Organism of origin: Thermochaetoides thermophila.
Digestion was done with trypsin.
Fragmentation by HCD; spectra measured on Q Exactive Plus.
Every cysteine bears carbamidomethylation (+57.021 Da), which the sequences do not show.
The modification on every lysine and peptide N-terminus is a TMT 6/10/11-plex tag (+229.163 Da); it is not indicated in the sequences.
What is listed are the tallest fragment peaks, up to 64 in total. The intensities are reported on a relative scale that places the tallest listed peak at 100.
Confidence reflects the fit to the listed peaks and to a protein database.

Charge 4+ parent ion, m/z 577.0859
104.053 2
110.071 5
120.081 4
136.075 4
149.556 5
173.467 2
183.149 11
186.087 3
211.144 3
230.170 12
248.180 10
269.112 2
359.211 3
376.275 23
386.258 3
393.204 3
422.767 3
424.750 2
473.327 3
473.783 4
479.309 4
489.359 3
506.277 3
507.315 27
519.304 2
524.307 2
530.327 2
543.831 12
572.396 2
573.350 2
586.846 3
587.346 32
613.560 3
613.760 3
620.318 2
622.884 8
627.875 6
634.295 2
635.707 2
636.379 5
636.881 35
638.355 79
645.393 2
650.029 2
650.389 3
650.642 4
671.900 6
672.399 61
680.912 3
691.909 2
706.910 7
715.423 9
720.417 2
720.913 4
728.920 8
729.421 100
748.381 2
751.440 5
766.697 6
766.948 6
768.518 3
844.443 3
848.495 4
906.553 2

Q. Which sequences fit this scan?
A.
- QKELESVANPIMMK, very strong, 99%

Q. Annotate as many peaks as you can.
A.
- imm(M), 104.05
- int PI-28, 183.15
- int AN, 186.09
- int PI, 211.14
- whole tag, 230.17
- y1, 376.28
- b3^2, 422.77
- y5^2, 424.75
- b4^2, 479.31
- y2, 507.32
- b5^2, 543.83
- b6^2, 587.35
- b7-18^2, 627.88
- b7^2, 636.88
- y3, 638.36
- b8^2, 672.40
- b9-18^2, 720.42
- b9-17^2, 720.91
- b9^2, 729.42
- y4, 751.44
- y5, 848.50

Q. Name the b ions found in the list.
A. b3, b4, b5, b6, b7, b8 and b9.